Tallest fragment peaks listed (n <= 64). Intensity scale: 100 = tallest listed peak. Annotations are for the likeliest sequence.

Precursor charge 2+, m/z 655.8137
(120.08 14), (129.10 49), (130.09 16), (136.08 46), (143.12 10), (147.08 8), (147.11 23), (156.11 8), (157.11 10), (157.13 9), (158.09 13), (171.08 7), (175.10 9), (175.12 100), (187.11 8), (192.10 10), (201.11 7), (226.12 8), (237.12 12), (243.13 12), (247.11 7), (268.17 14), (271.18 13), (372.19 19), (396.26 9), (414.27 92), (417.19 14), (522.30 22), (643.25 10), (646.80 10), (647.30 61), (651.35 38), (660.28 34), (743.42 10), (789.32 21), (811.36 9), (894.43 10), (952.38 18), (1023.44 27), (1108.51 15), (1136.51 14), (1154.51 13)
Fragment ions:
ion	m/z
y1	175.12
y4	522.30
y5	651.35
y7	894.43
y9	1154.51
b3	417.19
b5	660.28
b6	789.32
b7	952.38
b9	1136.51
y1-H2O	157.11
y1-NH3	158.09
y2-NH3	271.18
b5-NH3	643.25
a9	1108.51
prec-NH3++	647.30
immonium Y	136.08
Peptide: RMEQDEYALR
Probability: 99%
Next best: n/a
PTMs: none
Molecular formula: C54H87N17O19S
Theoretical neutral mass: 1309.6085 Da
Error: +3.3 ppm
Matched intensity: 52%
Bonds covered: 6 of 9
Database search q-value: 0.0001
Protein: Trifunctional enzyme subunit beta, mitochondrial (Hadhb, Q99JY0)
Organism: Mus musculus
Specificity: one end was not made by the enzyme

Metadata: This sample is of Mus musculus origin. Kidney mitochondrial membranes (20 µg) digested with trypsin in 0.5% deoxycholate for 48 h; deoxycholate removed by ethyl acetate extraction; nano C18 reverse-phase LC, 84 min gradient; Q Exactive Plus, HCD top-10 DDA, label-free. Sample conditions: material: kidney mitochondrial membranes; genotype: Ndufs4 knockout (-/-); health: Leigh syndrome model; time: age 4-5 weeks. The peptides result from digestion with trypsin. Frag. method: HCD.